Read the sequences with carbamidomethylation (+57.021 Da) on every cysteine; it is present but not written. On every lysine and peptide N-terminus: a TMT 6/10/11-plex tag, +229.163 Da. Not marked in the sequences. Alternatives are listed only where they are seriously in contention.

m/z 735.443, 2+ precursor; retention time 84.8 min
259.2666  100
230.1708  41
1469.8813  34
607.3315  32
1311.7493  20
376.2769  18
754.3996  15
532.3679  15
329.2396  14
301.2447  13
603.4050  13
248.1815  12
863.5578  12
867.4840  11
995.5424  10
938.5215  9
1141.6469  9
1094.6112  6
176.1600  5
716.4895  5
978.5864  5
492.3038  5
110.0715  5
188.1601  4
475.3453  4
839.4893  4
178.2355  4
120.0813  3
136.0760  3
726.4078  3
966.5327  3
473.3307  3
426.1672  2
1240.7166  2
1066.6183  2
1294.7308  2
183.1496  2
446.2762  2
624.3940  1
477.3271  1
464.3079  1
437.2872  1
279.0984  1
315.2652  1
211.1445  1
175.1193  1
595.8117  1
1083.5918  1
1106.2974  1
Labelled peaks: [(376.2769, "y1"), (475.3453, "y2"), (532.3679, "y3"), (603.4050, "y4"), (716.4895, "y5"), (863.5578, "y6"), (978.5864, "y7"), (1141.6469, "y8"), (329.2396, "b1"), (492.3038, "b2"), (607.3315, "b3"), (754.3996, "b4"), (867.4840, "b5"), (938.5215, "b6"), (995.5424, "b7"), (1094.6112, "b8"), (301.2447, "a1"), (464.3079, "a2"), (726.4078, "a4"), (839.4893, "a5"), (1066.6183, "a8"), (1469.8813, "p"), (279.0984, "int YD"), (426.1672, "int YDF"), (120.0813, "imm. F"), (136.0760, "imm. Y"), (230.1708, "whole tag")]
Hits:
1. VYDFLAGVK	0.99
Modifications: only the fixed ones
Theoretical neutral mass: 1468.8695 Da
Intensity explained: 63%
Bonds covered: 8 of 8
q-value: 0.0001
From protein: Aerobic glycerol-3-phosphate dehydrogenase (glpD, P18158)
Residues: 127-135

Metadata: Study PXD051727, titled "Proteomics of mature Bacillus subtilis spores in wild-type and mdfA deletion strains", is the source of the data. The sample was taken from Bacillus subtilis PY79. Conditions of this sample: strain: PY79; material: mature spores; extract: high pH reversed-phase peptide fraction; fraction: 6. Proteins were subjected to digestion with trypsin. Note that the instrument was Orbitrap Fusion.